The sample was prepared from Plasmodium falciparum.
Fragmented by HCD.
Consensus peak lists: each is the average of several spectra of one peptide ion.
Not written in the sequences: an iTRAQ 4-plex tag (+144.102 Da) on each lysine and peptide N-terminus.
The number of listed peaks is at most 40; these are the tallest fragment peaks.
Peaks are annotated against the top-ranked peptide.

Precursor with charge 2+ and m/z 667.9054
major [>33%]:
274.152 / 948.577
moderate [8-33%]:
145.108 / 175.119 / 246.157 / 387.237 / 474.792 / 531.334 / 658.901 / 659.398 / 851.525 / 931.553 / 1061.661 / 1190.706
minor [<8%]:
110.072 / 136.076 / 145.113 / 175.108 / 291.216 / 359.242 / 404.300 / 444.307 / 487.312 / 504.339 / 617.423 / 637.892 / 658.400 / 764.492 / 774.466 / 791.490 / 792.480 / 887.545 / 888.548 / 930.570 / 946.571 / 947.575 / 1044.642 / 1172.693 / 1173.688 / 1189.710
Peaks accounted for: y1 (175.119), y3 (504.339), y4 (617.423), y5 (764.492), y6 (851.525), y7 (948.577), y7(2+) (474.792), y8 (1061.661), y8(2+) (531.334), b1 (274.152), b2 (387.237), y3-NH3 (487.312), y7-H2O (930.570), y7-NH3 (931.553), y8-NH3 (1044.642), a1 (246.157), a2 (359.242), precursor-H2O(2+) (658.901), precursor-NH3(2+) (659.398), internal PSFLGK (774.466), intact tag (145.108)
Possible sequences:
1) ELPSFLGKR | 99%
Modifications: only the fixed ones
Calculated mass: 1333.7962 Da
Intensity explained: 79%
Cleavages seen: 7 of 8
Order not shown by the fragments: G7-K8